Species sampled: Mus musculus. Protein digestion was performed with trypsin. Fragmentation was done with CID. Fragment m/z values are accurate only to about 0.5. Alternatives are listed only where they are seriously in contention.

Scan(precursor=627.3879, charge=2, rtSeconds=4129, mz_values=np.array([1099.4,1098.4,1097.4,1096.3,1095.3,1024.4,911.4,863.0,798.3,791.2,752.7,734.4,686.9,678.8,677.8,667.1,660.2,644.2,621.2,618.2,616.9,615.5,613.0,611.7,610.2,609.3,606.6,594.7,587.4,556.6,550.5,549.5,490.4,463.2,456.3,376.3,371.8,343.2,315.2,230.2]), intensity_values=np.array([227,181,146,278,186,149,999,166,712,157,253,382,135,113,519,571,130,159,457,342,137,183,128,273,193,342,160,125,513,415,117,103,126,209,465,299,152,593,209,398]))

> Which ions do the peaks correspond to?
* 911.4 = y(6)
* 798.3 = y(5)
* 343.2 = b(1)
* 667.1 = y(4)
* 587.4 = b(3)
* 456.3 = b(2)
* 618.2 = p-H2O++
* 376.3 = y(1)
* 463.2 = y(2)
* 315.2 = a(1)
* 644.2 = b(4)
* 791.2 = b(5)

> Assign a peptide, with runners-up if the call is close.
(tmt)-IIMGFSK(tmt) (99%)